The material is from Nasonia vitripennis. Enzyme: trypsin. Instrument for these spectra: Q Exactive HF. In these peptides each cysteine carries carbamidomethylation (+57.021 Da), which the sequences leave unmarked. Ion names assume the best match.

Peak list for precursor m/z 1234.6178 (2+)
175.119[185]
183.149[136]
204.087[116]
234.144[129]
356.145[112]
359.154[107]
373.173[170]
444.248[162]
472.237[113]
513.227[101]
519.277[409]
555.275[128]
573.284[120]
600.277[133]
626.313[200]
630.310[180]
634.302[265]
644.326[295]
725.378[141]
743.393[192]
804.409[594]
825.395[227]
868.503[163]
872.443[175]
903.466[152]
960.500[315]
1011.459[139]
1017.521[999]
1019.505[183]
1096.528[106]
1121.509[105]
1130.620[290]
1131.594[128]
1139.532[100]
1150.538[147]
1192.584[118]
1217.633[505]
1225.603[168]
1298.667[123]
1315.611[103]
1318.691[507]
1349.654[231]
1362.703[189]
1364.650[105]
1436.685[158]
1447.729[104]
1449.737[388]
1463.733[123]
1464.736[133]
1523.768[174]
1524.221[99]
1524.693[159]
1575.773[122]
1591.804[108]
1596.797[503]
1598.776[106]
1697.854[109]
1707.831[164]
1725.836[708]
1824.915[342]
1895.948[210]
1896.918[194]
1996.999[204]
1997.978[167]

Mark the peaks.
234.14 y2+, 519.28 y5+, 634.30 y6+, 804.41 y8+, 903.47 y9+, 960.50 y10+, 1017.52 y11+, 1130.62 y12+, 1217.63 y13+, 1318.69 y14+, 1449.74 y15+, 725.38 y15++, 1596.80 y16+, 1725.84 y17+, 1824.92 y18+, 1895.95 y19+, 1997.00 y20+, 373.17 b4+, 472.24 b5+, 573.28 b6+, 644.33 b7+, 743.39 b8+, 872.44 b9+, 1019.51 b10+, 1150.54 b11+, 444.25 y4-H2O+, 1707.83 y17-H2O+, 555.28 b6-H2O+, 626.31 b7-H2O+, 1225.60 p-H2O++, 359.15 int. GSDV

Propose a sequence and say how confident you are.
1) LGSDVTAVEFMTSIGGVGIDGEVSK (99%)

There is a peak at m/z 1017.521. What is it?
Peak m/z 1017.521 -> y11+: the last 11 residues (GGVGIDGEVSK), charge 1+.

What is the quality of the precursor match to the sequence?
The expected m/z is 1234.6149, making the error +2.4 ppm.

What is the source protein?
Dihydrolipoyl dehydrogenase (A0A7M7G3F1), residues 234 to 258.